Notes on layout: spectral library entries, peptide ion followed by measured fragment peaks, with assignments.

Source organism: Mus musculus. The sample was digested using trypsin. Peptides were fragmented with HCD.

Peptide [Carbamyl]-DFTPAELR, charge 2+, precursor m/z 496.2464
103.055|3
110.072|3
115.087|2
120.081|93 <F immonium>
129.103|3
131.045|4 <a1>
136.076|8
141.102|4 <PA-CO internal>
153.102|1
158.093|2 <y1-NH3>
159.040|4 <b1>
169.098|5 <PA internal>
171.149|2
175.119|13 <y1>
176.107|3
181.098|2
186.092|3
186.124|4
203.118|2
217.098|2
221.129|8 <FT-CO internal>
225.225|2
235.108|12
245.093|2
249.124|3 <FT internal>
263.103|5
271.176|2 <y2-NH3>
278.114|2 <a2>
288.203|22 <y2>
293.172|15 <y5++>
298.140|7 <PAE internal>
306.109|14 <b2>
318.146|4
334.690|2 <y6-H2O++>
361.151|3
408.223|1 <y7-H2O++>
411.224|2 <PAEL internal>
417.247|5 <y3>
488.283|13 <y4>
567.326|2 <y5-H2O>
568.309|6 <y5-NH3>
585.336|100 <y5>
642.358|5
686.384|14 <y6>
696.367|3
741.377|2
833.451|6 <y7>
875.525|1
P(correct): 90%

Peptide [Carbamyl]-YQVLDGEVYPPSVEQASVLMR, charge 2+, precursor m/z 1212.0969
101.071|3 <Q immonium>
110.072|1
136.076|4 <Y immonium>
140.107|1
154.123|14
171.149|11
175.119|6 <y1>
179.082|3 <a1>
185.165|1 <VL-CO internal>
207.076|4 <b1>
211.144|2
213.160|1 <VL internal>
228.134|3 <QV internal>
286.138|2 <LDG internal>
292.129|8
306.159|1 <y2>
323.232|4
335.135|49 <b2>
339.227|8
341.243|10
391.197|3
401.166|1 <DGEV internal>
406.208|3 <a3>
415.183|1 <LDGE internal>
417.175|1 <b3-NH3>
419.243|5 <y3>
434.203|57 <b3>
456.245|4 <QVLD internal>
486.257|1
496.240|1
514.250|4
547.244|1
547.287|22 <b4>
571.330|5
605.342|3 <y5>
619.308|2
642.308|6
657.347|4 <y12++>
662.313|6 <b5>
709.349|1
719.336|9 <b6>
741.377|3
804.439|5 <y7>
848.377|7 <b7>
877.438|1
932.476|1
933.482|4 <y8>
1032.544|1 <y9>
1045.558|1
1078.535|1
1119.583|3 <y10>
1216.631|6 <y11>
1295.664|3
1296.670|4 <y12-NH3>
1313.688|100 <y12>
1386.733|2
1387.730|3
1459.741|1
1476.753|30 <y13>
1575.823|9 <y14>
1761.883|4 <y16>
1857.908|1
1876.912|3 <y17>
1990.983|2
P(correct): 90%

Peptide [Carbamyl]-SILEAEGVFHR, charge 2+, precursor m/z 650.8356
110.072|5 <H immonium>
112.087|2 <R-NH3 immonium>
113.400|2
120.081|7 <F immonium>
129.102|10
130.086|2
131.045|3 <b1>
136.076|2
143.118|2
147.113|3
159.092|2
171.149|3
173.129|16
175.119|26 <y1>
197.128|2
198.124|6
199.181|9 <IL-CO internal>
201.087|2 <EA internal>
201.124|11
215.139|8 <LE-CO internal>
216.134|2 <a2>
226.119|78 <b2-H2O>
227.176|5 <IL internal>
243.134|24 <LE internal>
244.129|50 <b2>
252.145|2
278.153|2
295.151|6 <y2-NH3>
309.227|2
312.178|9 <y2>
314.171|8 <LEA internal>
314.207|2
322.213|2
328.126|3
329.219|3 <a3>
339.202|3 <b3-H2O>
339.238|5
356.218|6 <ILE internal>
357.213|32 <b3>
369.140|2
370.210|2
442.219|2 <y3-NH3>
443.250|2
459.247|21 <y3>
462.344|2
463.346|5
486.257|13 <b4>
492.355|3
511.263|2
529.275|5 <y9++>
557.296|3 <b5>
558.314|6 <y4>
598.308|2 <y5-NH3>
615.336|63 <y5>
727.355|2 <y6-NH3>
742.351|2
744.379|42 <y6>
797.410|2 <y7-H2O>
798.392|3 <y7-NH3>
815.417|89 <y7>
926.445|14 <y8-H2O>
944.459|100 <y8>
1040.519|2 <y9-NH3>
1057.542|48 <y9>
P(correct): 90%